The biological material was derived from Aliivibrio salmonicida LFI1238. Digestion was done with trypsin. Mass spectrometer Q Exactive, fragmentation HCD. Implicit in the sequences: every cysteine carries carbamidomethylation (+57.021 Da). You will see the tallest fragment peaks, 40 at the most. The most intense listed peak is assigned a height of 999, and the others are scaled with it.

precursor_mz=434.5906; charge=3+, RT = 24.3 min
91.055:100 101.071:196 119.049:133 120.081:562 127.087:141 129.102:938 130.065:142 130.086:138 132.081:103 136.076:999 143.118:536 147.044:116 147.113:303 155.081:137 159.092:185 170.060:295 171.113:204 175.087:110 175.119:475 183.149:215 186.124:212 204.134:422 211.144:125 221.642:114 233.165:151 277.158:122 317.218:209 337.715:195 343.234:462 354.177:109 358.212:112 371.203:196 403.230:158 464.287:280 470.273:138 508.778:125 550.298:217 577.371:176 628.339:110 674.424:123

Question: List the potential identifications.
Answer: KANGVTGPLFLGK (confidence 99%)

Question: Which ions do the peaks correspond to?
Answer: 120.08 = immonium F | 129.10 = y_1-H2O | 130.09 = y_1-NH3 | 147.11 = y_1 | 186.12 = y_2-H2O | 204.13 = y_2 | 277.16 = b_6-H2O 2+ | 317.22 = y_3 | 337.72 = y_6 2+ | 354.18 = b_4-NH3 | 358.21 = int PLF | 371.20 = b_4 | 464.29 = y_4 | 470.27 = b_5 | 577.37 = y_5 | 628.34 = b_7 | 674.42 = y_6

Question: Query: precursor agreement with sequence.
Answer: The deviation from the calculated m/z of 434.5907 is -0.3 ppm.